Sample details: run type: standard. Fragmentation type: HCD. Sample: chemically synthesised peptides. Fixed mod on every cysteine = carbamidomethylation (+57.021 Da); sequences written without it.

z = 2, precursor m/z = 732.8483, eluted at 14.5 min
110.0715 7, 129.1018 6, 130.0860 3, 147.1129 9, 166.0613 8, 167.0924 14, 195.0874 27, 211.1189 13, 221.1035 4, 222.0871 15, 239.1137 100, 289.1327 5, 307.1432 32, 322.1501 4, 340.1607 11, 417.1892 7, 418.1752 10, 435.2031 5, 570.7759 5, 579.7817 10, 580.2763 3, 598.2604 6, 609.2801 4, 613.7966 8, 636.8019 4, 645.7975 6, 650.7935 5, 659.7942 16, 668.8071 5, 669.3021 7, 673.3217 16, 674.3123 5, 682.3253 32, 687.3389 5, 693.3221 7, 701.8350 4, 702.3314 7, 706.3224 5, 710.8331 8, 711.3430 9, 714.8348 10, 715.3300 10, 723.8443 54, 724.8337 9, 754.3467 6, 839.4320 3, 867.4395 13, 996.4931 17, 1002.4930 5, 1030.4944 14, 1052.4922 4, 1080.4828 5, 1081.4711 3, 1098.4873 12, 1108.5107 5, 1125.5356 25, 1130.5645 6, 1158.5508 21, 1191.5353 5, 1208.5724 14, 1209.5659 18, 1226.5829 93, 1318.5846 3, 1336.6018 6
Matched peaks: {"H immonium": 110.0715, "y1-H2O": 129.1018, "y1-NH3": 130.0860, "y1": 147.1129, "a2": 211.1189, "b2-H2O": 221.1035, "b2": 239.1137, "y2-H2O": 289.1327, "y2": 307.1432, "b3-H2O": 322.1501, "b3": 340.1607, "y3-H2O": 417.1892, "y3-NH3": 418.1752, "y3": 435.2031, "b9-H2O++": 570.7759, "b9++": 579.7817, "y4": 598.2604, "y9++": 613.7966, "b10-H2O++": 650.7935, "b10++": 659.7942, "y10-H2O++": 673.3217, "y10++": 682.3253, "y5": 711.3430, "precursor-H2O++": 723.8443, "b6": 754.3467, "a7": 839.4320, "b7": 867.4395, "y7": 996.4931, "a8": 1002.4930, "b8": 1030.4944, "y8-NH3": 1108.5107, "y8": 1125.5356, "a9": 1130.5645, "b9": 1158.5508, "y9-H2O": 1208.5724, "y9-NH3": 1209.5659, "y9": 1226.5829, "b10": 1318.5846}
Best hit: THTEERLYQCK, very strong
Intensity explained: 76%
Precursor neutral mass: 1463.682 Da
Residues the ladder does not order: E5-R6